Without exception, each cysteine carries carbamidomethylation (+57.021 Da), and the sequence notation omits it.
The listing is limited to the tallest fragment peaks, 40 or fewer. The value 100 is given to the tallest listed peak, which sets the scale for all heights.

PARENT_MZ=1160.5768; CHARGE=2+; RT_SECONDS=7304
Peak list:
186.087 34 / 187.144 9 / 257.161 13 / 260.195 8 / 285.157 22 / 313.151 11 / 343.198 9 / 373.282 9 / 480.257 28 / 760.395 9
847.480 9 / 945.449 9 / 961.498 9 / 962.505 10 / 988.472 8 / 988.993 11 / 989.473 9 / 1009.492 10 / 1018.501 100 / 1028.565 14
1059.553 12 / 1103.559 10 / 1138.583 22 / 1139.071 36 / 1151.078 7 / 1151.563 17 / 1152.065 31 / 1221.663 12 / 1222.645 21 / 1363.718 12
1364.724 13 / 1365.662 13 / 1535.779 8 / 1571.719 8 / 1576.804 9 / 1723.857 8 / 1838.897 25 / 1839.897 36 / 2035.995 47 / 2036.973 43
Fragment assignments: y19^2 = 1018.50, y19 = 2036.00, b2 = 186.09, precursor-NH3^2 = 1152.07, b3 = 285.16, precursor-H2O^2 = 1151.56, a3 = 257.16, y11 = 1365.66, int. PSGA = 313.15, y21^2 = 1103.56, y19-H2O^2 = 1009.49, y6 = 760.40, y15 = 1723.86, y13 = 1535.78
Best hit: [+43.0058]-AAVPSGASTGIYEALELRDNDK
Confidence: fairly confident
Mods: carbamylation on the N-terminus
Formula: C98H158N28O37
Calculated monoisotopic mass: 2319.1343 Da
Mass error: +2.1 ppm
Share of listed intensity explained: 46%
Cleavages seen: 7 of 21
Measured neutral mass: 2319.139 Da
Stretches of unproven order: P4-A7, S8-T9, G10-I11, Y12-E16, L17-K22

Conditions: The analysed material came from Homo sapiens. Sample details: run type: fraction series; material: cell lysate tryptic digest; method: 2D SCX-RP UHPLC-MS/MS, long gradients; fraction: SCX 10 mM salt step. Proteins were cut into peptides with trypsin. Spectra were acquired by HCD fragmentation.